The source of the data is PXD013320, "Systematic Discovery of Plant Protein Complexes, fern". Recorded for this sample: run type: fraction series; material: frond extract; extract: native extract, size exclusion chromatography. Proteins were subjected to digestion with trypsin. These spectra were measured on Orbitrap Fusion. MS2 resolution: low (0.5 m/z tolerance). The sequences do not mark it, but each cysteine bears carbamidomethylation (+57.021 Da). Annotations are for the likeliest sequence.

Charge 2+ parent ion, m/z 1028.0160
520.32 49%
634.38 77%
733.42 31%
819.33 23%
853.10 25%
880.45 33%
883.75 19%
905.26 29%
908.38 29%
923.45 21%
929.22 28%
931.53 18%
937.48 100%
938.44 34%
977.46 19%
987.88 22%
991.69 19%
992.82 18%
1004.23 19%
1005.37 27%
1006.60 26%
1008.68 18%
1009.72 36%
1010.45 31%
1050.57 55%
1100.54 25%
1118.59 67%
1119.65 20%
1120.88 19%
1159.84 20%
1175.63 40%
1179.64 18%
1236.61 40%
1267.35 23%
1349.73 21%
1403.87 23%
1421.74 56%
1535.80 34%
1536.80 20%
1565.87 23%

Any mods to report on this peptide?
Yes. Reportable: oxidation on M5.

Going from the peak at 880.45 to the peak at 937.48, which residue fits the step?
The residue mass of glycine (G) is 57.02, which matches the gap of 57.03.

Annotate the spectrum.
520.32 y4, 634.38 y5, 733.42 y6, 880.45 y7, 937.48 y8, 1050.57 y9, 1179.64 y10, 1236.61 y11, 1349.73 y12, 1565.87 y14, 819.33 b8, 1005.37 b10, 1118.59 b11, 1175.63 b12, 1421.74 b14, 1535.80 b15, 1100.54 b11-H2O, 977.46 a10, 938.44 y8 isotope, 1119.65 b11 isotope, 1536.80 b15 isotope

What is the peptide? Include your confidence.
SALAM[Oxidation]SELGEIGFVNPTFR (99%)

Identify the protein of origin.
Uncharacterized protein (KP509_22G046700, A0A8T2S7F2), residues 113 to 131.